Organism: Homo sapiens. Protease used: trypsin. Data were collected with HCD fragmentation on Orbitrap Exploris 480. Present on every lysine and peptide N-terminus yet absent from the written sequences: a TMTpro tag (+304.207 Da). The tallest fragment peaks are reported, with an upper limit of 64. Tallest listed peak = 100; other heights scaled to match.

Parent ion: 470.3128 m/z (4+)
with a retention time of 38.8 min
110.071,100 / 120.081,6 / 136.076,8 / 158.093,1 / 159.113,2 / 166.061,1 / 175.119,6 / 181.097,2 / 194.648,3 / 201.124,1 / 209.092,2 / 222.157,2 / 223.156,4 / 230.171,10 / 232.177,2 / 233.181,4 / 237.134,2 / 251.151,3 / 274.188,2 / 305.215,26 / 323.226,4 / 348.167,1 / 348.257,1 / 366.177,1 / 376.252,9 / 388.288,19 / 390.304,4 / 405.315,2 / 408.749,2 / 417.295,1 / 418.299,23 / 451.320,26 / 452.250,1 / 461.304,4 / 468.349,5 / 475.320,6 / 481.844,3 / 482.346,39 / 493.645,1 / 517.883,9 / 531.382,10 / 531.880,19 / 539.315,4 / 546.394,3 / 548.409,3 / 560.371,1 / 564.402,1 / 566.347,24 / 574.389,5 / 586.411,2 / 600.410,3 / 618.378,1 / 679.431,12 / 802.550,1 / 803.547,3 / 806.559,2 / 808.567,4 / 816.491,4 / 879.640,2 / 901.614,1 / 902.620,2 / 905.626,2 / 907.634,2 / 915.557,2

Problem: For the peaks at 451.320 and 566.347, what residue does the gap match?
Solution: A difference of 115.027 is observed; it matches aspartate (D), residue mass 115.027.

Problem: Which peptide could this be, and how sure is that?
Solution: LIKVHLDK (secure)

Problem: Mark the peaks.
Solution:
110.07,Imm-H
223.16,int. HL-CO
237.13,int. VH
251.15,int. HL
305.22,cleaved tag
366.18,int. HLD
390.30,a1
408.75,y4²⁺
418.30,b1
451.32,y1
482.35,b3²⁺
531.38,b2
531.88,b4²⁺
546.39,int. IK
566.35,y2
600.41,b5²⁺
679.43,y3
816.49,y4
915.56,y5

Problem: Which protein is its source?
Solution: Small ribosomal subunit protein eS7 (RPS7, P62081), residues 153 to 160.